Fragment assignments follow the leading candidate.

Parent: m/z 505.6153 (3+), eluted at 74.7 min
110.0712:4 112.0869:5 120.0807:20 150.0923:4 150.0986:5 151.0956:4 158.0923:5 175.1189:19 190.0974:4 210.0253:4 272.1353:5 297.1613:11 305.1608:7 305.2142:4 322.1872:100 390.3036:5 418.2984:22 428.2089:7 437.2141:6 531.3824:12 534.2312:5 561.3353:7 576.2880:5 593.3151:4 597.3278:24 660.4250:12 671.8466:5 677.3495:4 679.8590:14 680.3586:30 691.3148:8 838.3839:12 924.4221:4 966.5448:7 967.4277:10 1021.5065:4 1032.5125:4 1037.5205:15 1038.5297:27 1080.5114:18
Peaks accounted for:
112.0869,imm. R-NH3
120.0807,imm. F
158.0923,y1-NH3
175.1189,y1
272.1353,internal-DR
297.1613,y4++
305.1608,y2-NH3
305.2142,cleaved tag
322.1872,y2
390.3036,a1
418.2984,b1
428.2089,y6++
437.2141,y3
531.3824,b2
534.2312,internal-FDRD
576.2880,y4-NH3
593.3151,y4
597.3278,b7++
660.4250,b3
691.3148,y5-NH3
838.3839,y6-NH3
967.4277,y7-NH3
1080.5114,y8-NH3
Proposed peptide: (tmtpro)-ILEFDRDFR
Estimated confidence: 0.99
Other possibilities: none close
Formula: C63[13C]7H108N16[15N]2O19
Calculated mass: 1513.8214 Da
Precursor mass error: +1.8 ppm
Share of listed intensity explained: 69%
Cleavages seen: 7 of 8
Protein: Unconventional myosin-Id (Myo1d, Q5SYD0)
Location: 496-504

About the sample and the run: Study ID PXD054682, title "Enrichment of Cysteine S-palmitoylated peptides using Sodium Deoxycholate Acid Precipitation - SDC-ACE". Species listed for the study: Acyrthosiphon pisum and Mus musculus. Sample conditions: material: tissue membrane protein fraction (pooled TMT mix of six tissues); tmt channels: kidney, heart, brain, liver, brown adipose tissue, white adipose tissue (2 replicates each), tissue mixture; extract: SDC-ACE enriched de-palmitoylated peptides; method: TMTpro labelling, high pH RP fractionation, Orbitrap Exploris 480, HCD; fraction: high pH fraction 05. For digestion, trypsin was used. Precursor fragmentation: HCD.